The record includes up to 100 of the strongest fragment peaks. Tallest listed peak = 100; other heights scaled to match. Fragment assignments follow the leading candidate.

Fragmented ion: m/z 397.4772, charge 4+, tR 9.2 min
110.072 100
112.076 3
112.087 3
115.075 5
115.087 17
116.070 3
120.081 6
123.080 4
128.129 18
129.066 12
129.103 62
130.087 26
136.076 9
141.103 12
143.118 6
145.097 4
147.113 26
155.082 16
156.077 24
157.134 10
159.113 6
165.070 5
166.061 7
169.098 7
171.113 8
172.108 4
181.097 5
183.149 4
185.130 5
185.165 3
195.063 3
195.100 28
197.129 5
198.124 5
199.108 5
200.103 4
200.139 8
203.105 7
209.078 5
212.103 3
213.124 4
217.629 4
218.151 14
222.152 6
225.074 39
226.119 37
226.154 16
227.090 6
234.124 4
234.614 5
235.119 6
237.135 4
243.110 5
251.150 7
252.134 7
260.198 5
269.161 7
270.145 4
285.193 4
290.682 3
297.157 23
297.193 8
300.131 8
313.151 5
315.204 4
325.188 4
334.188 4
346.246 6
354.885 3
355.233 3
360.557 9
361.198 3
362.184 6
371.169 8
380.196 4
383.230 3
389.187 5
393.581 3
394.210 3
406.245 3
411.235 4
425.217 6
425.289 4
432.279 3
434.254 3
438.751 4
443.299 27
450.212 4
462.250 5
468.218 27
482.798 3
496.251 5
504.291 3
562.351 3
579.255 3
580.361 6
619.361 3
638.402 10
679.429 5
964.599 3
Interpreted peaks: 147.113: y1+, 218.151: y2+, 346.246: y3+, 443.299: y4+, 222.152: y4++, 580.361: y5+, 290.682: y5++, 679.429: y6+, 432.279: y8++, 964.599: y9+, 482.798: y9++, 389.187: b3+, 129.103: y1-H2O+, 130.087: y1-NH3+, 200.139: y2-H2O+, 425.289: y4-H2O+, 212.103: b2-CH4SO+, 325.188: b3-CH4SO+, 462.250: b4-CH4SO+, 252.134: internal PTA-H2O, 270.145: internal PTA, 297.193: internal PKA, 334.188: internal VHP, 383.230: internal PTAI, 434.254: internal HPKA, 619.361: internal PTAIVH, 110.072: immonium H
Match: M(ox)QIHPTAIVHPKAK
Certainty: very strong
PTMs: oxidation on M1 | Molecular formula: C71H119N21O18S | Calculated monoisotopic mass: 1585.8763 Da | Mass error: +2.2 ppm | Explained intensity: 38% | Cleavages seen: 9 of 13 | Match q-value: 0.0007 | From protein: Acyl-[acyl-carrier-protein]--UDP-N-acetylglucosamine O-acyltransferase (lpxA, A0A0K2GG54)

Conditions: The specimen is from Nitrospira moscoviensis. Sample conditions: strain: M-1; genome: NZ_CP011801.1; material: cells; medium: NOB mineral salts medium with nitrite; setting: membrane bioreactor, steady state; extract: membrane protein fraction (DDM solubilised). Proteins were cut into peptides with trypsin. Spectra from Q Exactive.